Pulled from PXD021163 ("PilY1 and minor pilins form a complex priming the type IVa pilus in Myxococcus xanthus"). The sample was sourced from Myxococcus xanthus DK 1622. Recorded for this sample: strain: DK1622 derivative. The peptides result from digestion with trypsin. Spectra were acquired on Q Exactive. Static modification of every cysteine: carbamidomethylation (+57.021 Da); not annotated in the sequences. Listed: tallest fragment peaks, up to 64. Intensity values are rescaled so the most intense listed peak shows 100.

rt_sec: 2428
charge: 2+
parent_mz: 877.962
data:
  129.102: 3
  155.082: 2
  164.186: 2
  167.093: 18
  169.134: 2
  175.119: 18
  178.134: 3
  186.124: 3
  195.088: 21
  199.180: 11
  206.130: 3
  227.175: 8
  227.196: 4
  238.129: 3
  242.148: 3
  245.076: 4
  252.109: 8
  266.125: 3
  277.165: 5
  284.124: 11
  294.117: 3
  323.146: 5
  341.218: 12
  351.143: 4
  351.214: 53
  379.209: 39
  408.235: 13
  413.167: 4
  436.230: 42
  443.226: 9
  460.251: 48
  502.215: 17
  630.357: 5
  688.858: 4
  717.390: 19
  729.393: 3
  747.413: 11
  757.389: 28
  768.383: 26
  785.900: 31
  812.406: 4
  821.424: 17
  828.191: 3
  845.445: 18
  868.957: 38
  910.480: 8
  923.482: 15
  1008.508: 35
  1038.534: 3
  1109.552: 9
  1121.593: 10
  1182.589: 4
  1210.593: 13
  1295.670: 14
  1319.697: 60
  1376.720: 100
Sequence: IAGHGPTLYQSGLPSTR
Confidence in the match: confident
Not ruled out: none
Molecular formula: C77H123N23O24; Monoisotopic mass: 1753.9111 Da; Matched intensity: 80%; Bonds covered: 13 of 16; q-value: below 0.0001; Measured neutral mass: 1753.909 Da; Residues the ladder does not order: P6-T7, P14-T16
Fragment annotation: 155.082 (int GP), 167.093 (int GH-CO), 175.119 (y(1)+), 195.088 (int GH), 242.148 (b(3)+), 252.109 (int GHG), 266.125 (int AGH), 323.146 (int AGHG), 351.214 (a(4)+), 379.209 (b(4)+), 408.235 (a(5)+), 436.230 (b(5)+), 443.226 (y(4)-NH3+), 460.251 (y(4)+), 630.357 (y(6)+), 688.858 (y(13)++), 717.390 (y(7)+), 747.413 (b(8)+), 757.389 (y(14)++), 785.900 (y(15)++), 812.406 (y(16)-H2O++), 821.424 (y(16)++), 845.445 (y(8)+), 868.957 (precursor-H2O++), 910.480 (b(9)+), 1008.508 (y(9)+), 1038.534 (b(10)+), 1121.593 (y(10)+), 1182.589 (b(12)+), 1295.670 (b(13)+), 1319.697 (y(12)+), 1376.720 (y(13)+)